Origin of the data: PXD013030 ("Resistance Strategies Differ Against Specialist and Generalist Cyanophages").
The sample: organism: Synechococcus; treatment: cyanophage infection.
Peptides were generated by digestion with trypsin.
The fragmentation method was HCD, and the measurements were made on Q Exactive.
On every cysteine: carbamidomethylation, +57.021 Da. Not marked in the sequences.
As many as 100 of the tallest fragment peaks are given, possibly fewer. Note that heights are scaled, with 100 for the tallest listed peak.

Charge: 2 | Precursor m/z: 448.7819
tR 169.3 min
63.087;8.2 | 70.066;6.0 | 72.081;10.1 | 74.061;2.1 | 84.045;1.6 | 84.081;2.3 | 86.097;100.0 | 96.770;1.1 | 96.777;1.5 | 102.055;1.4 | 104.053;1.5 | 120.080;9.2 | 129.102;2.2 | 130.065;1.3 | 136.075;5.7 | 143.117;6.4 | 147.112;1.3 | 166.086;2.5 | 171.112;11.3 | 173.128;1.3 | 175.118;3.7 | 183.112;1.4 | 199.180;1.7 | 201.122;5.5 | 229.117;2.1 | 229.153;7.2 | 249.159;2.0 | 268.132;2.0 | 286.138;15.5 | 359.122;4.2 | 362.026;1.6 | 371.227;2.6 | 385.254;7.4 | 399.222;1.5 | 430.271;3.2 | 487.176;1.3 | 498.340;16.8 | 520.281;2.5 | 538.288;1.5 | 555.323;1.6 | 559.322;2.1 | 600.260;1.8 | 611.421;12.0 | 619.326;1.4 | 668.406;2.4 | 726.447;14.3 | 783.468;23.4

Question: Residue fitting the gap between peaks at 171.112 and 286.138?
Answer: The match is aspartate (D): gap 115.026, residue mass 115.027.

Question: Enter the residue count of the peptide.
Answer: A total of 8 residues.

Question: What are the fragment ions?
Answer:
229.153  y2+
385.254  y3+
498.340  y4+
611.421  y5+
726.447  y6+
783.468  y7+
171.112  b2+
286.138  b3+
399.222  b4+
668.406  b6+
143.117  a2+
371.227  a4+
201.122  internal-DL-CO
229.117  internal-DL
70.066  imm. P
86.097  imm. L/I

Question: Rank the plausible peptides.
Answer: LGDLLRPL 0.99